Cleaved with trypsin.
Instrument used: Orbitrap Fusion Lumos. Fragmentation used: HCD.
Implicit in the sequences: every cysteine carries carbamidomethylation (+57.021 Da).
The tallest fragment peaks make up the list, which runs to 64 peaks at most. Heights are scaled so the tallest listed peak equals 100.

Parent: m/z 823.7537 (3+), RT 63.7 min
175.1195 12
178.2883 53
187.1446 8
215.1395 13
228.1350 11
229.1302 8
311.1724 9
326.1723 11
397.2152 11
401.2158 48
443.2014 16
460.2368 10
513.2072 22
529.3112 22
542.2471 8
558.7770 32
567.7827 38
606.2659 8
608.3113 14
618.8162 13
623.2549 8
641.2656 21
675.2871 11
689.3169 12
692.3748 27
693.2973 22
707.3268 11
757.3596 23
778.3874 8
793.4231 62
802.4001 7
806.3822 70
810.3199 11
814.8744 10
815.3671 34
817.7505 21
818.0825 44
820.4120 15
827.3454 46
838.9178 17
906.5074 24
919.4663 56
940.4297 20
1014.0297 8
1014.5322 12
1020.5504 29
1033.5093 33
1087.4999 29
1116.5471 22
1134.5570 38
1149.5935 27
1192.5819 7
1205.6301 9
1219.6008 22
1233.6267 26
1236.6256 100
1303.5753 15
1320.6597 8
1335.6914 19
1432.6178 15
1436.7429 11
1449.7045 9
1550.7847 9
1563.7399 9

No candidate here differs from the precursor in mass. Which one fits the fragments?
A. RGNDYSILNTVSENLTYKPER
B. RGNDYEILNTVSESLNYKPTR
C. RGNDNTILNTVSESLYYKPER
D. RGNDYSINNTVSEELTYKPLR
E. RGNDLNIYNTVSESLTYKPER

A, that is, RGNDYSILNTVSENLTYKPER. Matching b and y ions: 29 for A, 4 for B, 6 for C, 6 for D and 11 for E.

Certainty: 0.99
Identified fragments: 175.1195 (y1) | 187.1446 (internal LT-CO) | 215.1395 (internal LT) | 228.1350 (internal LN) | 397.2152 (y6 2+) | 401.2158 (y3) | 443.2014 (b4) | 460.2368 (b8 2+) | 529.3112 (y4) | 558.7770 (b10-H2O 2+) | 567.7827 (b10 2+) | 606.2659 (b5) | 608.3113 (b11-H2O 2+) | 618.8162 (y10 2+) | 675.2871 (b6-H2O) | 692.3748 (y5) | 693.2973 (b6) | 778.3874 (a7) | 793.4231 (y6) | 806.3822 (b7) | 817.7505 (parent-H2O 3+) | 818.0825 (parent-NH3 3+) | 838.9178 (b15 2+) | 906.5074 (y7) | 919.4663 (b8) | 1014.0297 (y17 2+) | 1014.5322 (y17 2+ iso1) | 1020.5504 (y8) | 1033.5093 (b9) | 1116.5471 (b10-H2O) | 1134.5570 (b10) | 1149.5935 (y9) | 1205.6301 (a11) | 1219.6008 (y10-NH3) | 1233.6267 (b11) | 1236.6256 (y10) | 1320.6597 (b12) | 1335.6914 (y11) | 1436.7429 (y12) | 1449.7045 (b13) | 1550.7847 (y13) | 1563.7399 (b14)